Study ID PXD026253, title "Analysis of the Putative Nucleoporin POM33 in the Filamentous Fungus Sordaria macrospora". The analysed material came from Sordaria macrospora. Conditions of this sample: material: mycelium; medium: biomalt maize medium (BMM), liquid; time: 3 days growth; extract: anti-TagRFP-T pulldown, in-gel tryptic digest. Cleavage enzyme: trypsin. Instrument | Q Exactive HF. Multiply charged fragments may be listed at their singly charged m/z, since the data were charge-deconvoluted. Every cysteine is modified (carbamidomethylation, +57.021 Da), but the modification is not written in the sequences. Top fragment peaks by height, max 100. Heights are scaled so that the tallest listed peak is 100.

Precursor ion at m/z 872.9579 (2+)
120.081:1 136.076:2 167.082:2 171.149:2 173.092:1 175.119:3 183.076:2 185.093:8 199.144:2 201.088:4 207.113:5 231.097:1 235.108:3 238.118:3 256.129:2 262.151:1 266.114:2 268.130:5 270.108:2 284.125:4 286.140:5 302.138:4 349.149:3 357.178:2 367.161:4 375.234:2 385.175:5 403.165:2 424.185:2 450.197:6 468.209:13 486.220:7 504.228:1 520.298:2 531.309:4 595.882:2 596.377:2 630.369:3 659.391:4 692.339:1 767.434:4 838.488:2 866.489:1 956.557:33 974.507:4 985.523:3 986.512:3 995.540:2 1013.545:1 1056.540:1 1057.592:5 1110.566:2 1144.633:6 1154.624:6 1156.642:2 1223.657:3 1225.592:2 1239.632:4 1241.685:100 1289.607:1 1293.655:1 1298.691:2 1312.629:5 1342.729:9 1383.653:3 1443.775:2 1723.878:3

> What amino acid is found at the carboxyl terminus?
The residue is arginine (R).

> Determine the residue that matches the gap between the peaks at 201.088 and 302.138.
The peaks are 101.050 apart, matching threonine (T) with residue mass 101.048.

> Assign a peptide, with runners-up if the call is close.
1. EATTTPSTPSLGQVLSR | very high

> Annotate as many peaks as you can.
- 167.082: int(PS-H2O)
- 173.092: a2
- 175.119: y1
- 183.076: b2-H2O
- 185.093: int(PS)
- 201.088: b2
- 262.151: y2
- 268.130: int(TPS-H2O)
- 284.125: b3-H2O
- 286.140: int(TPS)
- 302.138: b3
- 375.234: y3
- 385.175: b4-H2O
- 486.220: b5-H2O
- 504.228: b5
- 520.298: y10-H2O++
- 659.391: y6
- 956.557: y9
- 1057.592: y10
- 1144.633: y11
- 1223.657: y12-H2O
- 1241.685: y12
- 1342.729: y13
- 1443.775: y14

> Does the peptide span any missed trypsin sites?
None present.

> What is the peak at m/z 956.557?
The ion observed at m/z 956.557 is y9. It represents the last 9 residues (PSLGQVLSR), charge 1+.